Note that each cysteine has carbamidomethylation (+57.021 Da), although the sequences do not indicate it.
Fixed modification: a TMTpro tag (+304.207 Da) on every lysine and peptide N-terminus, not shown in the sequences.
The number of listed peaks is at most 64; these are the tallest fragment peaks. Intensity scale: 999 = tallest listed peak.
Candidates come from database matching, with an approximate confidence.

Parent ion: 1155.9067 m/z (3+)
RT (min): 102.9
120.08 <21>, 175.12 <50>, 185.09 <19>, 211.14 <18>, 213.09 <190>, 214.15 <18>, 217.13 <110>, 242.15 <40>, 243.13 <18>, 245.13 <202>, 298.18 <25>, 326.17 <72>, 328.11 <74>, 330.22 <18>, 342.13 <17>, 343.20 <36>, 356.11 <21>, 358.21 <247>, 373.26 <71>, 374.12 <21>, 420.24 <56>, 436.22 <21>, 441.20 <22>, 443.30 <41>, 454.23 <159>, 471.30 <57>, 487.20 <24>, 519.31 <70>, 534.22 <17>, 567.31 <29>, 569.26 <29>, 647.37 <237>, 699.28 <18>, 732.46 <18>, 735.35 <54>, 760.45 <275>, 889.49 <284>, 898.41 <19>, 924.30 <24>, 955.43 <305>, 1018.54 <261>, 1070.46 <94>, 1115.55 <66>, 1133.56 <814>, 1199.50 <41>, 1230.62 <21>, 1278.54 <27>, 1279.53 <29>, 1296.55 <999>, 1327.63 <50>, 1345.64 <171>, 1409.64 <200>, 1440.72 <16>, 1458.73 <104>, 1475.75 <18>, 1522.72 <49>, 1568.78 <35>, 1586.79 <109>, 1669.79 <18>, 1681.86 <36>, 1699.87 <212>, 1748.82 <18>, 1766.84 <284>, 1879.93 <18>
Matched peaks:
175.12 → y1 +R
373.26 → y3 +VV
735.35 → y6 +SCD
898.41 → y7 +Y
955.43 → y8 +G
1070.46 → y9 +D
1199.50 → y10 +E
1296.55 → y11 +P
1409.64 → y12 +L
1522.72 → y13 +L
1669.79 → y14 +F
1766.84 → y15 +P
1879.93 → y16 +L
420.24 → b1 +D
519.31 → b2 +V
647.37 → b3 +Q
760.45 → b4 +L
889.49 → b5 +E
1018.54 → b6 +E
1133.56 → b7 +D
1230.62 → b8 +P
1345.64 → b9 +D
1458.73 → b10 +L
1586.79 → b11 +Q
1699.87 → b12 +L
441.20 → y7-NH3(2+)
1278.54 → y11-H2O
1279.53 → y11-NH3
1748.82 → y15-H2O
1115.55 → b7-H2O
1327.63 → b9-H2O
1440.72 → b10-H2O
1568.78 → b11-H2O
1681.86 → b12-H2O
732.46 → a4
185.09 → int DP-CO
211.14 → int LP
213.09 → int DP
214.15 → int QL-CO
217.13 → int PF-CO
242.15 → int QL
243.13 → int LE
245.13 → int PF
326.17 → int PDL
328.11 → int DPD
342.13 → int EDP
356.11 → int EED-H2O
358.21 → int LPF
374.12 → int EED
454.23 → int PDLQ
471.30 → int LPFL
487.20 → int LEED
567.31 → int PDLQL
120.08 → imm F
Possible peptides: {"DVQLEEDPDLQLPFLLPEDGYSCDVVR": "very high"}
Modified residues: only the fixed ones; Molecular formula: C147[13C]7H238N34[15N]2O52S; Error: +0.0 ppm; Share of listed intensity explained: 96%; Bond coverage: 23 of 26; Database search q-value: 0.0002; Neutral mass: 3464.698 Da; Residues the ladder does not order: S22-D24

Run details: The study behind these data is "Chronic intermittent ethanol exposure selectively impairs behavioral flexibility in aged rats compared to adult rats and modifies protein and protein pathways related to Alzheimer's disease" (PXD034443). The analysed material came from Rattus norvegicus. enzyme=trypsin. MS/MS acquired on Q Exactive HF.